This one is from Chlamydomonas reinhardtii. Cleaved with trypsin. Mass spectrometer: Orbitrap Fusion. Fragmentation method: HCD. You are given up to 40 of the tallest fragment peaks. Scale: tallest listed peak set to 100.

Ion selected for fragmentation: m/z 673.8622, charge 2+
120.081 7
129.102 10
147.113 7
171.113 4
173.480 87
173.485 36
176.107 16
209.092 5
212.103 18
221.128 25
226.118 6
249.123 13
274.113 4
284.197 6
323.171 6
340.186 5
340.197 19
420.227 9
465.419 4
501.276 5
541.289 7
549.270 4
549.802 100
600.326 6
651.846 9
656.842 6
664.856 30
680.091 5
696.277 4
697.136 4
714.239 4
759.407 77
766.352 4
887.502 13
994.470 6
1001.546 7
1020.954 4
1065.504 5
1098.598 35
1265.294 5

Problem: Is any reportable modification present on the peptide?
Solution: Yes, specifically carbamidomethylation on C9.

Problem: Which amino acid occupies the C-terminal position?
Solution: K, that is, lysine.

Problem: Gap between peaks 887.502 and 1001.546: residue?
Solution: The two peaks differ by 114.044; this matches asparagine (N), residue mass 114.043.

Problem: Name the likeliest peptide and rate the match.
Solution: FTPNKPLEC[+57.0215]LK (99%)

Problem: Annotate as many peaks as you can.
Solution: y1+ at 147.113 | y3+ at 420.227 | y4+ at 549.270 | y6+ at 759.407 | y7+ at 887.502 | y8+ at 1001.546 | y8++ at 501.276 | y9+ at 1098.598 | y9++ at 549.802 | y10++ at 600.326 | b2+ at 249.123 | y1-H2O+ at 129.102 | y5-NH3++ at 323.171 | y9-NH3++ at 541.289 | a2+ at 221.128 | parent-H2O++ at 664.856 | int. PN at 212.103 | int. PLE at 340.186 | int. PNK at 340.197 | imm F at 120.081

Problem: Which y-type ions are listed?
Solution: y1, y3, y4, y6, y7, y8, y9 and y10.

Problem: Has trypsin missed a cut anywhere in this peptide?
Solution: Zero missed sites.

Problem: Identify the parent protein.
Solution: sulfate adenylyltransferase (CHLRE_03g203850v5, A0A2K3DZ59), residues 190 to 200; number of other genes with the same peptide: 1.

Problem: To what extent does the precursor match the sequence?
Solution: The calculated m/z equals 673.8605; accordingly, the error equals +2.6 ppm.